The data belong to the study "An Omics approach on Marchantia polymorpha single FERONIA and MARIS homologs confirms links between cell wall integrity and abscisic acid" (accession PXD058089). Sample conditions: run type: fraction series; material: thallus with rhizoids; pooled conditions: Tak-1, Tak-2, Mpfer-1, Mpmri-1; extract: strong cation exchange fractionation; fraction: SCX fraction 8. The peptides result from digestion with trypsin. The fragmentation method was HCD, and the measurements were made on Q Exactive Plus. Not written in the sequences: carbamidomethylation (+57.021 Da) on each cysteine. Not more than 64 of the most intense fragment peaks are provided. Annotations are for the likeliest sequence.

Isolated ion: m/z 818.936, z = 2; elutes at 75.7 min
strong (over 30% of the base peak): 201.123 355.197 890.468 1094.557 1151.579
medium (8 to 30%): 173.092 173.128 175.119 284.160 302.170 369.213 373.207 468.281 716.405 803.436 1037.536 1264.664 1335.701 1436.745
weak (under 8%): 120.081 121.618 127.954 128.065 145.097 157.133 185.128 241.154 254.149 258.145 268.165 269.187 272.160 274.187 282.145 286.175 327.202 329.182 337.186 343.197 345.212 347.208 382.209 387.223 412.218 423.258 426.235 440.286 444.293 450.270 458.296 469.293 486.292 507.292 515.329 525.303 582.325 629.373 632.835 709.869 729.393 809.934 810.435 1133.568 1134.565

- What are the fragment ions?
  175.119 (y1), 274.187 (y2), 444.293 (y4), 515.329 (y5), 629.373 (y6), 716.405 (y7), 803.436 (y8), 890.468 (y9), 1037.536 (y10), 1094.557 (y11), 1151.579 (y12), 1264.664 (y13), 632.835 (y13(2+)), 1335.701 (y14), 1436.745 (y15), 201.123 (b2), 302.170 (b3), 373.207 (b4), 486.292 (b5), 1133.568 (y12-H2O), 709.869 (y15-H2O(2+)), 284.160 (b3-H2O), 355.197 (b4-H2O), 468.281 (b5-H2O), 525.303 (b6-H2O), 582.325 (b7-H2O), 729.393 (b8-H2O), 173.128 (a2), 345.212 (a4), 458.296 (a5), 809.934 (prec-H2O(2+)), 145.097 (internal TA-CO), 157.133 (internal AL-CO), 173.092 (internal TA), 185.128 (internal AL), 254.149 (internal VTA-H2O), 268.165 (internal TAL-H2O), 272.160 (internal VTA), 286.175 (internal TAL), 343.197 (internal TALG), 120.081 (Imm-F), 810.435 (prec-H2O(2+)+i), 1134.565 (y12-H2O+i)

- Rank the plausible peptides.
  TVTALGGFSSSNAGLVR
Confidence in the match: 99%

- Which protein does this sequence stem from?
  Germin-like protein (AXG93_3248s1020, A0A176VGC2), residues 185 to 201; the same sequence is also encoded elsewhere (other genes: 6).

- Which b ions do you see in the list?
  b2, b3, b4 and b5.

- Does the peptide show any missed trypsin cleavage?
  No, none.

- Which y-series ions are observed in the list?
  y1, y2, y4, y5, y6, y7, y8, y9, y10, y11, y12, y13, y14 and y15.